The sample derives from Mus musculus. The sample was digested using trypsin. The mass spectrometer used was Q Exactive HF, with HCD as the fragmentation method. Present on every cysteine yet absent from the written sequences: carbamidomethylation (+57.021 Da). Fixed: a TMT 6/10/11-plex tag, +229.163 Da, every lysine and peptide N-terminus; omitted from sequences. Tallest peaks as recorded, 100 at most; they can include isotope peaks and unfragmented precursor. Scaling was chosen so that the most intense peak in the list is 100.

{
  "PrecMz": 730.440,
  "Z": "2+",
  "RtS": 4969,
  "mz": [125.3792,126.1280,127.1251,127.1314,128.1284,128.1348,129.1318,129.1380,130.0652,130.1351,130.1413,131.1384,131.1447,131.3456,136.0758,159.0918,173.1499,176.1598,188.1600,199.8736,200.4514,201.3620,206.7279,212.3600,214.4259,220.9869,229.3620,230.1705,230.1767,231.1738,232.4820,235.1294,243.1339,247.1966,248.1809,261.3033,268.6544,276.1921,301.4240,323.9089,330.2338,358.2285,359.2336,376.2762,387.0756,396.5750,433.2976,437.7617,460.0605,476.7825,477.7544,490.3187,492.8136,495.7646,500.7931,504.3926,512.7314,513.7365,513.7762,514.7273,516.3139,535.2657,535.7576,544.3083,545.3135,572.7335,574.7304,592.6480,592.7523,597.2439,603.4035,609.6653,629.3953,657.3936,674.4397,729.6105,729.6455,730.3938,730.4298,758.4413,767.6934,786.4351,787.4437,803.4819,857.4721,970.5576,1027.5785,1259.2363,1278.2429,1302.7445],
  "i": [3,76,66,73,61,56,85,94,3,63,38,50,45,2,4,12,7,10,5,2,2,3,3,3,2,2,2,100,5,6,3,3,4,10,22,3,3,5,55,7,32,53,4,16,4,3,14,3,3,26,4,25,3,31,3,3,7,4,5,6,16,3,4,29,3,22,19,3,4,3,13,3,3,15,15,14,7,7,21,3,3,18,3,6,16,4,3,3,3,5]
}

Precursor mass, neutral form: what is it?
Mass (neutral) 1458.865 Da, computed as (m/z − 1.00728) × 2.

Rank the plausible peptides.
QWLEALGGK [0.99]

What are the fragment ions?
126.13 reporter, 127.13 reporter, 127.13 reporter, 128.13 reporter, 128.13 reporter, 129.13 reporter, 129.14 reporter, 130.14 reporter, 130.14 reporter, 131.14 reporter, 131.14 reporter, 159.09 W immonium, 230.17 tag ion, 231.17 tag ion iso1, 330.23 a1, 358.23 b1, 359.23 b1 iso1, 376.28 y1, 433.30 y2, 490.32 y3, 516.31 a2, 544.31 b2, 545.31 b2 iso1, 603.40 y4, 629.40 a3, 657.39 b3, 674.44 y5, 758.44 a4, 786.44 b4, 787.44 b4 iso1, 803.48 y6, 857.47 b5, 970.56 b6, 1027.58 b7

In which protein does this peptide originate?
Rho GTPase-activating protein 10 (Arhgap10, Q6Y5D8), residues 362 to 370.

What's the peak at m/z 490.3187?
The peak at m/z 490.3187 comes from y3, that is, the last 3 residues (GGK), charge 1+.

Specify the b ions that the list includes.
b1, b2, b3, b4, b5, b6 and b7.